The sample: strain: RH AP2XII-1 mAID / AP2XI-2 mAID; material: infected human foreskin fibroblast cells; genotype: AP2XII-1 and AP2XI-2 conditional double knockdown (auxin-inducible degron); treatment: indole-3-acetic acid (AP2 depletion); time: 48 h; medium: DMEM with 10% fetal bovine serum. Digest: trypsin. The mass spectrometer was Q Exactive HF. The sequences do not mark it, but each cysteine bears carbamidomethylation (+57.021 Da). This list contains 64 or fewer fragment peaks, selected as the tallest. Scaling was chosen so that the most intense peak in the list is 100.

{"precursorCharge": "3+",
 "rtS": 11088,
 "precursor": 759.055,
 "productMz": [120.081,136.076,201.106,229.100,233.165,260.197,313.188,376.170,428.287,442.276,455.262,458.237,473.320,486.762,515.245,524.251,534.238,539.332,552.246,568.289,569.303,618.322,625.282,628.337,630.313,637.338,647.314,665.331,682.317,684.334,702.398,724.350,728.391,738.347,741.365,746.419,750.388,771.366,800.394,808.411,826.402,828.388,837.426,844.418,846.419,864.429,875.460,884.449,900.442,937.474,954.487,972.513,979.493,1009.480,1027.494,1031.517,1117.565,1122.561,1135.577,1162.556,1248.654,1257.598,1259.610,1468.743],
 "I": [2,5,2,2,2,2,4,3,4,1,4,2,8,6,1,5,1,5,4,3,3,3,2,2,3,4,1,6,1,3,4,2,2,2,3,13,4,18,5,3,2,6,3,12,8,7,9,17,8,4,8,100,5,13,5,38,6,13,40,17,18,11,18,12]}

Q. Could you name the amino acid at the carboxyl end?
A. K (lysine).

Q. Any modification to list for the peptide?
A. None.

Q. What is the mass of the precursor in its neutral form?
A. That works out to 2274.143 Da: (m/z − 1.00728) × 3.

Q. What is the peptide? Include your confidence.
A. QALYPSFGYLYPEGTDGLRK [near certain]

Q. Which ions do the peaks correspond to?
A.
m/z 120.081: immonium F
m/z 136.076: immonium Y
m/z 313.188: b3
m/z 458.237: b4-H2O
m/z 473.320: y4
m/z 486.762: y9++
m/z 552.246: int(PSFGY)
m/z 568.289: y10++
m/z 665.331: int(PSFGYL)
m/z 746.419: y7
m/z 808.411: y14++
m/z 846.419: b8-H2O
m/z 864.429: b8
m/z 875.460: y8
m/z 900.442: y16++
m/z 954.487: y9-H2O
m/z 972.513: y9
m/z 1009.480: b9-H2O
m/z 1027.494: b9
m/z 1117.565: y10-H2O
m/z 1122.561: b10-H2O
m/z 1135.577: y10
m/z 1248.654: y11
m/z 1468.743: y13

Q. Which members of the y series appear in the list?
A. y4, y7, y8, y9, y10, y11, y13, y14 and y16.